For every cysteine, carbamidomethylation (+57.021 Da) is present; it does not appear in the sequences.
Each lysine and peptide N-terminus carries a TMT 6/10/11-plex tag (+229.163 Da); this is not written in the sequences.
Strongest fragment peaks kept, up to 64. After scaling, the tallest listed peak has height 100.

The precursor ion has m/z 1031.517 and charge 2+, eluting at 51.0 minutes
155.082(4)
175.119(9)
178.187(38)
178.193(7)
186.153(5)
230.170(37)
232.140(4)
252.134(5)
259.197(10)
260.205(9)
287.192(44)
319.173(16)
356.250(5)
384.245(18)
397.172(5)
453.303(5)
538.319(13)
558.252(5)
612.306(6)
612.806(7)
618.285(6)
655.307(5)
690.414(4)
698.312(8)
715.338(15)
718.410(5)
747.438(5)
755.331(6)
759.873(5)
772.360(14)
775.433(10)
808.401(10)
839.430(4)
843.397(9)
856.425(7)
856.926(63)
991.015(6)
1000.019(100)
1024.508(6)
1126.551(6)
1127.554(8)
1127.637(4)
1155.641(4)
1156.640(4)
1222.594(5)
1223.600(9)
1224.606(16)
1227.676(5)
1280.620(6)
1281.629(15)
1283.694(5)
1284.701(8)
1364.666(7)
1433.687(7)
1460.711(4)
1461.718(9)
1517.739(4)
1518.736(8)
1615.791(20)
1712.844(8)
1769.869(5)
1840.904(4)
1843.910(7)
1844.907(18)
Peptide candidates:
* GPPGPM[Oxidation]GPP[Oxidation]GLAGPP[Oxidation]GESGR 65%
* GPPGP[Oxidation]MGPP[Oxidation]GLAGPP[Oxidation]GESGR 5%
* something unlisted 30%
The doubt is over which residue is modified.
Precursor neutral mass: 2061.019 Da
Peak assignments for the first candidate: 287.192 (b1) | 230.170 (tag ion) | 384.245 (b2) | 319.173 (y3) | 715.338 (y7) | 772.360 (y8) | 538.319 (b4) | 775.433 (b7-CH4SO) | 259.197 (a1) | 175.119 (y1) | 843.397 (y9) | 1223.600 (y13) | 698.312 (y7-NH3) | 612.806 (y13++ iso1) | 755.331 (y8-NH3) | 1280.620 (y14) | 612.306 (y13++) | 1126.551 (y12) | 618.285 (y6) | 718.410 (b6-CH4SO) | 356.250 (a2) | 252.134 (internal-PPG) | 397.172 (internal-PP[Oxidation]GE) | 1283.694 (b13-CH4SO) | 453.303 (a3) | 1156.640 (b11-CH4SO iso1) | 1517.739 (y17-CH4SO) | 1460.711 (y16-CH4SO) | 839.430 (b7) | 232.140 (y2) | 1155.641 (b11-CH4SO)

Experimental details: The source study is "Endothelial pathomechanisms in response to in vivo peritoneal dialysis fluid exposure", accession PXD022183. The material is from Homo sapiens. Peptides were generated by digestion with trypsin. Which instrument and fragmentation? Q Exactive and HCD.